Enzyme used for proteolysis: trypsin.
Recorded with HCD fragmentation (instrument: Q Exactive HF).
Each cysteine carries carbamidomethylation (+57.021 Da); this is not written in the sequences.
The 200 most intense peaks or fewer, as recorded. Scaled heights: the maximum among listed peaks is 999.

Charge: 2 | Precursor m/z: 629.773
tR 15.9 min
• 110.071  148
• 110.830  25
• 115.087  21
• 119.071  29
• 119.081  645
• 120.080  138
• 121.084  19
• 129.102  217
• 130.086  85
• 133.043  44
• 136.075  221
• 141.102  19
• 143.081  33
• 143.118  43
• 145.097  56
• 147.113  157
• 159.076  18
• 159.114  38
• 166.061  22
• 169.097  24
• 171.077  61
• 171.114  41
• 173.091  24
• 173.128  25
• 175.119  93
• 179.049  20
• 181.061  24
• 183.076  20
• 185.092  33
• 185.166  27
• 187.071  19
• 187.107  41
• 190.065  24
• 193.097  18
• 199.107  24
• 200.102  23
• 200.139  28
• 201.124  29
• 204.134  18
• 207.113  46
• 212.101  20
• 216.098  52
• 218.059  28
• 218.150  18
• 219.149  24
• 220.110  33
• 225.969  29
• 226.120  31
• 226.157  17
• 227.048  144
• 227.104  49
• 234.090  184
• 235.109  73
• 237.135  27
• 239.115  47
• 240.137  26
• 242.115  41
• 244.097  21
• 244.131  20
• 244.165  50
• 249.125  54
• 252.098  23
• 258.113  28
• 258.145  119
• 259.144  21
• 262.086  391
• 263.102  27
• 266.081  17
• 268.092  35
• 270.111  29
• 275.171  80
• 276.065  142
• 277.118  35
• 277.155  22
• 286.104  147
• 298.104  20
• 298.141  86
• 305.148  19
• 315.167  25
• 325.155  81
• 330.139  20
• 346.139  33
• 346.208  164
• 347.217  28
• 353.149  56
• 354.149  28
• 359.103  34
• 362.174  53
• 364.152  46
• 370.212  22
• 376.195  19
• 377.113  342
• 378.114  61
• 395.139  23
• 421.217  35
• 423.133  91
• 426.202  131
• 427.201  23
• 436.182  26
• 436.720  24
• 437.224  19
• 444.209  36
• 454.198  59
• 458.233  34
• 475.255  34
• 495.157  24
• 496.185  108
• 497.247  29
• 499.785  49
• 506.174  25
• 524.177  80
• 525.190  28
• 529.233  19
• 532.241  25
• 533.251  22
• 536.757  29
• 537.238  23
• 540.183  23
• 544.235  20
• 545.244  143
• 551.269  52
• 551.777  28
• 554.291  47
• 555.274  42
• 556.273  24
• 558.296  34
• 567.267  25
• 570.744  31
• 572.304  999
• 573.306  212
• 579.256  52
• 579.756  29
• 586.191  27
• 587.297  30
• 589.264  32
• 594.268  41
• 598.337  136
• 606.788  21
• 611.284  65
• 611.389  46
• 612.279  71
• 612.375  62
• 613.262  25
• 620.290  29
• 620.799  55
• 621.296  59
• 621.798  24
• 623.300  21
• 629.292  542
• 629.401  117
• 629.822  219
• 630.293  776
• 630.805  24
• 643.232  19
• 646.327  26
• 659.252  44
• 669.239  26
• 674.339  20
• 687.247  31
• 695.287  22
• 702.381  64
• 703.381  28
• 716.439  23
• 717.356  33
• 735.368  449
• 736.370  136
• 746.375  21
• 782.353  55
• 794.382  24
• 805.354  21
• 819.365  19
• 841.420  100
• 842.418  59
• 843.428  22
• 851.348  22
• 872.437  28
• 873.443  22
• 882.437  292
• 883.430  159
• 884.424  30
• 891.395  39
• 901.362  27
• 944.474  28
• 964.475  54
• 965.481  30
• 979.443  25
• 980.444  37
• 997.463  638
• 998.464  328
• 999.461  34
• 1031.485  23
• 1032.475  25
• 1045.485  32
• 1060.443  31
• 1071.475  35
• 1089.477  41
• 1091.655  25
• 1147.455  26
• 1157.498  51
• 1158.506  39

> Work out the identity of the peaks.
y1 at 147.113, y2 at 275.171, y3 at 346.208, y4 at 475.255, y5 at 572.304, y6 at 735.368, y7 at 882.437, y8 at 997.463, y9 at 1157.498, y9 2+ at 579.256, b2 at 262.086, b3 at 377.113, b4 at 524.177, b5 at 687.247, y1-H2O at 129.102, y1-NH3 at 130.086, y2-NH3 at 258.145, y5-H2O at 554.291, y5-NH3 at 555.274, y6-H2O at 717.356, y8-NH3 at 980.444, b3-H2O at 359.103, b4-H2O at 506.174, b5-H2O at 669.239, a2 at 234.090, a4 at 496.185, a5 at 659.252, int. PE-CO at 199.107, int. AQ at 200.102, int. PE at 227.104, int. DF-CO at 235.109, int. DF at 263.102, int. CD at 276.065, int. PEA at 298.141, int. CDF at 423.133, int. PEAQ at 426.202, int. FYPE at 537.238, F immonium at 120.080, C(cam) immonium at 133.043, Y immonium at 136.075, F immonium iso1 at 121.084, b3 iso1 at 378.114, y5-NH3 iso1 at 556.273, y5 iso1 at 573.306, y9 2+ iso1 at 579.756, y6 iso1 at 736.370, y8 iso1 at 998.464, y8 iso2 at 999.461, y9 iso1 at 1158.506

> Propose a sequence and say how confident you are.
TCDFYPEAQK
Confidence: confident

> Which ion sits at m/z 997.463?
m/z 997.463 is assigned as y8, that is, the last 8 residues (DFYPEAQK), charge 1+.

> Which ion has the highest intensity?
You are looking at y5 at m/z 572.304, which corresponds to the last 5 residues (PEAQK), charge 1+.

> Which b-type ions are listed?
b2, b3, b4 and b5.